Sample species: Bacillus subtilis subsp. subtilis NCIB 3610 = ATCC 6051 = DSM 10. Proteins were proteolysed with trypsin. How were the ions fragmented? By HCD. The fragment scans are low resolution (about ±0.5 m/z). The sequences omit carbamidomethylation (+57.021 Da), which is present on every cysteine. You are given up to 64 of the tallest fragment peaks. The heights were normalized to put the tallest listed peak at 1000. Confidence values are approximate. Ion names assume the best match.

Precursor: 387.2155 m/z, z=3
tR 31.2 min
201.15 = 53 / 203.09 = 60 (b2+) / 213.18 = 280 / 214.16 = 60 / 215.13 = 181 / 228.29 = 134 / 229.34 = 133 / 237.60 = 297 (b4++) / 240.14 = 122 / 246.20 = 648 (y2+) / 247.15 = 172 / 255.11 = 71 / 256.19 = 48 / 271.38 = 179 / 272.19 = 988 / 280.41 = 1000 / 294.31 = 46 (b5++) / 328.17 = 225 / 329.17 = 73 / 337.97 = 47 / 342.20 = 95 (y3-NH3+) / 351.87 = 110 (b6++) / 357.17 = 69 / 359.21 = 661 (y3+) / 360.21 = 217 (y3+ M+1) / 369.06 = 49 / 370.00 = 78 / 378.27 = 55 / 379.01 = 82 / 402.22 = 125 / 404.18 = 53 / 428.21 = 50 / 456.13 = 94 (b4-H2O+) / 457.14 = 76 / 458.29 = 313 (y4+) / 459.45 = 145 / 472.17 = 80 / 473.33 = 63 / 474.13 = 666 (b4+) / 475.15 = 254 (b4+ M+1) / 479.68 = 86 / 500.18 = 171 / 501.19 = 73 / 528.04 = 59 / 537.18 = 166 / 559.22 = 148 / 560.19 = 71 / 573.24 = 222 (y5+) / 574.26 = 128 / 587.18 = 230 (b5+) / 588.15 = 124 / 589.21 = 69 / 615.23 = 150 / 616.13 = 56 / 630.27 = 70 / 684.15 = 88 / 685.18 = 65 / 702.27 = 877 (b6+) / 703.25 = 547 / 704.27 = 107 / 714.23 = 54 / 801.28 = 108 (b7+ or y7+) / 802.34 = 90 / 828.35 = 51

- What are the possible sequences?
  SDRDLDVLVK - 0.99

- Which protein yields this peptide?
  Phosphoribosylformylglycinamidine synthase subunit PurS (purS, P12049), residues 50 to 59.

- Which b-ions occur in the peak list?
  b2, b4, b5 and b6.

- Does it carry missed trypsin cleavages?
  1, after R3.

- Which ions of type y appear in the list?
  y2, y3, y4 and y5.